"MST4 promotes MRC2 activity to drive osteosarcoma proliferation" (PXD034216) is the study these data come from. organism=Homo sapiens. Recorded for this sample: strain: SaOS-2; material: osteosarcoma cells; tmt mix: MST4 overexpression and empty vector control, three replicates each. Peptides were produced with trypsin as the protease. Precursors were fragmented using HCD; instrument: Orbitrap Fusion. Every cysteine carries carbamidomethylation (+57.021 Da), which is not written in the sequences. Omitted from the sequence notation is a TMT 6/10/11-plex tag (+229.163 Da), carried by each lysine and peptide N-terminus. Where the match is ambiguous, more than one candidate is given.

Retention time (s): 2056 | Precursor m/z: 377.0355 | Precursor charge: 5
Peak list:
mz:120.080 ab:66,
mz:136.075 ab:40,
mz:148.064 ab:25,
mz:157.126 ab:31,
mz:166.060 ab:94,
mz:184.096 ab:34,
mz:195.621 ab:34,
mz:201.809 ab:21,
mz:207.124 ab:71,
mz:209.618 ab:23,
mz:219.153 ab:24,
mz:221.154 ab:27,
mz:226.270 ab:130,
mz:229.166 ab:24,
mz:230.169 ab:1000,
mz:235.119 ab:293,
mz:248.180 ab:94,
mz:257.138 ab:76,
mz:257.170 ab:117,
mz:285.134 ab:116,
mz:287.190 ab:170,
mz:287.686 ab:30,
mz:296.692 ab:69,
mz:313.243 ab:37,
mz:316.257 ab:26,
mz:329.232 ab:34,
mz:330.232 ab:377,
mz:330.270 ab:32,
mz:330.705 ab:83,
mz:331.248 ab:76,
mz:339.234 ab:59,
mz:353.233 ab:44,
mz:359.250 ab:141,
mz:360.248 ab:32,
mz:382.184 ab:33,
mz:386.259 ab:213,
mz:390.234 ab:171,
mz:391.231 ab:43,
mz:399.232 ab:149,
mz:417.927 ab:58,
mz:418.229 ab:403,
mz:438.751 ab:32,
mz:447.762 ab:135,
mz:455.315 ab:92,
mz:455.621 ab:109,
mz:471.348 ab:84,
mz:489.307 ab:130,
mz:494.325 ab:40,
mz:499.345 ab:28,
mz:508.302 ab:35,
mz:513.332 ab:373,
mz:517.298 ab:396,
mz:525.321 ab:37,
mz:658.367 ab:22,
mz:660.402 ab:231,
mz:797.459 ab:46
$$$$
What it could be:
#1 GMVLKPHFHK [firm, 99%]
Elemental formula: C80[13C]12H148N19[15N]3O17S; Monoisotopic mass: 1880.1427 Da; Error: -0.8 ppm; Explained intensity: 71%; Bond coverage: 8 of 9; From protein: Large ribosomal subunit protein eL13 (RPL13, P26373); Organism: Homo sapiens; Measured neutral mass: 1880.141 Da; Residues whose order the peaks leave open: H9-K10
Identified fragments:
imm F 120.080
int(PH-CO) 207.124
cleaved tag 230.169
int(PH) 235.119
int(HF-CO) 257.138
y2^2+ 257.170
int(HF) 285.134
b1 287.190
y3^2+ 330.705
y1-NH3 359.250
int(PHF) 382.184
a2 390.234
y4^2+ 399.232
y6^3+ 417.927
b2 418.229
y5^2+ 447.762
int(KP) 455.315
y7^3+ 455.621
int(LK) 471.348
a3 489.307
b5^2+ 494.325
y2 513.332
b3 517.298
y3 660.402
y4 797.459